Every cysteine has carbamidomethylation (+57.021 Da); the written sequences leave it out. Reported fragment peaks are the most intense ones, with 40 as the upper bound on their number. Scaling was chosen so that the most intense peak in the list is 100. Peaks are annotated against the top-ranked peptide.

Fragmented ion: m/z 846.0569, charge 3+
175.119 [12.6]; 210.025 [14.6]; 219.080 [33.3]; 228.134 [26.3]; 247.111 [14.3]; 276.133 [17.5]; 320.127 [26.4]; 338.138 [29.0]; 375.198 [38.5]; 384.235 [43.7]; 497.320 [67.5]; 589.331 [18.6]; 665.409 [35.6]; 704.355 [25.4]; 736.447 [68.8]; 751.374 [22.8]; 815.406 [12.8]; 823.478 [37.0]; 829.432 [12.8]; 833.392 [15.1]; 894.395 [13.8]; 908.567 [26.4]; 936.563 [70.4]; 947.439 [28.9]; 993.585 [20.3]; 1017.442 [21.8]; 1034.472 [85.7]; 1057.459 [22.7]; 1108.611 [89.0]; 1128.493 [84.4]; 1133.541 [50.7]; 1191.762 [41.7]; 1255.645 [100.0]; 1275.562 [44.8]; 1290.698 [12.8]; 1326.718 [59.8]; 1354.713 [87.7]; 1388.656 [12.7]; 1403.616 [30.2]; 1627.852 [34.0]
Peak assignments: 375.198 [y(3)], 589.331 [y(5)], 704.355 [y(6)], 833.392 [y(7)], 947.439 [y(8)], 1034.472 [y(9)], 1133.541 [y(10)], 228.134 [b(2)], 894.395 [b(8)], 1057.459 [b(9)], 1128.493 [b(10)], 1275.562 [b(11)], 1403.616 [b(12)], 1017.442 [y(9)-NH3]
Call: LNADVEHDYAFQVSNEDTINNK (prob. 99%)
Molecular formula: C108H162N30O41 | Precursor error: -1.0 ppm | Intensity explained: 34% | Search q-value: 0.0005 | Source protein: Glucose-signaling factor 2 (GSF2, Q04697) | Position in protein: 7-28 | Organism: Saccharomyces cerevisiae

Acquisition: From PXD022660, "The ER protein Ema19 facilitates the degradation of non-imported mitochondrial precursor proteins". Species in the dataset: Chlamydomonas reinhardtii and Saccharomyces cerevisiae. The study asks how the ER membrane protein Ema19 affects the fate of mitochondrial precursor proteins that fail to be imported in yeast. Sample conditions: material: cell lysate; medium: full medium with 2% glucose; extract: GFP-Trap co-immunoprecipitation, on-bead tryptic digest. Proteins were subjected to digestion with trypsin. The mass spectrometer used for acquisition was Q Exactive HF. Fragment peaks have been charge-reduced to 1+ wherever their charge could be determined.